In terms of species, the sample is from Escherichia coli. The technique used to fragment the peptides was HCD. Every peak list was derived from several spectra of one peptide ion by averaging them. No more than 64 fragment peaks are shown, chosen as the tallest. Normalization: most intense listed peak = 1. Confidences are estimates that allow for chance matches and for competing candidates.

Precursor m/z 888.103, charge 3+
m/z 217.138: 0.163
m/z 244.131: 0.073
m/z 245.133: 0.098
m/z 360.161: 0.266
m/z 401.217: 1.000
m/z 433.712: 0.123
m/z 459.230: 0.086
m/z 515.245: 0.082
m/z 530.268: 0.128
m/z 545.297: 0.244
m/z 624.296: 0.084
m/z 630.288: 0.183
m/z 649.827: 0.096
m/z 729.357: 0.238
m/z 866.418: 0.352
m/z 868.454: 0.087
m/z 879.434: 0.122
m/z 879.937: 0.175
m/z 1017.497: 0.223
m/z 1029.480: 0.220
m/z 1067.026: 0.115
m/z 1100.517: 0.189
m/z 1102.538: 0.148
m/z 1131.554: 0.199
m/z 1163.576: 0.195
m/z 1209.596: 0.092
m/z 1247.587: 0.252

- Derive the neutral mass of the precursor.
  Using (m/z − 1.00728) × 3, the mass is 2661.287 Da.

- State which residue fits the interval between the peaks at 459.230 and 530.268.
  Peak-to-peak difference 71.038; matches alanine (A), residue mass 71.037.

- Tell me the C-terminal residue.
  R, arginine.

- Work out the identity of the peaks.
  401.217 y3+ +PER
630.288 y5+ +ND
729.357 y6+ +V
866.418 y7+ +H
433.712 y7++
1029.480 y8+ +Y
515.245 y8++
1100.517 y9+ +A
1247.587 y10+ +F
624.296 y10++
1017.497 y18++
1067.026 y19++ +V
1102.538 y20++ +A
1209.596 y22++ +DV
245.133 b2+ +LM
360.161 b3+ +D
459.230 b4+ +V
530.268 b5+ +A
1131.554 b21++
649.827 b13-H2O++
217.138 a2+

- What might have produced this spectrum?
  LMDVAVNKESGATVFAYHVNDPER [99%]

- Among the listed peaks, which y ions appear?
  y3, y5, y6, y7, y8, y9, y10, y18, y19, y20 and y22.

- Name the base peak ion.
  The m/z 401.217 peak is y3+, meaning the last 3 residues (PER), charge 1+.